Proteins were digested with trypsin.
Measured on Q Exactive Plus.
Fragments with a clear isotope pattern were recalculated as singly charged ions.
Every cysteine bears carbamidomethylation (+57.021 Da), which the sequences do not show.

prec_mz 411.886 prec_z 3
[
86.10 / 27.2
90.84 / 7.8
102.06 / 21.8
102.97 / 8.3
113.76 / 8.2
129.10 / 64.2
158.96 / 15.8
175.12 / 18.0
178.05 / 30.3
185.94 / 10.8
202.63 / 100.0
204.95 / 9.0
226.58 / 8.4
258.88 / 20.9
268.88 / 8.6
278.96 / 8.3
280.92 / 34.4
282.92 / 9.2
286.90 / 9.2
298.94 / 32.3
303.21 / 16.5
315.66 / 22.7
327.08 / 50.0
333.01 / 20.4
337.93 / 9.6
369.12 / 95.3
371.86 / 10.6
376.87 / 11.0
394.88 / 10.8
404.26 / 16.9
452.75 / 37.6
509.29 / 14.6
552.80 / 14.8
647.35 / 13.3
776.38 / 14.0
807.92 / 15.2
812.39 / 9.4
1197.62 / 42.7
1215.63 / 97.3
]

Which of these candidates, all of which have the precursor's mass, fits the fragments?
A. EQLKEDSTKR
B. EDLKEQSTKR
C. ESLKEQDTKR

C

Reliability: almost certain, 99%
Peaks accounted for:
202.63: y3^2+
452.75: y7^2+
86.10: immonium L/I
315.66: y5-NH3^2+
102.06: a1
175.12: y1
404.26: y3
303.21: y2
552.80: y9^2+
509.29: y8^2+
776.38: y6
647.35: y5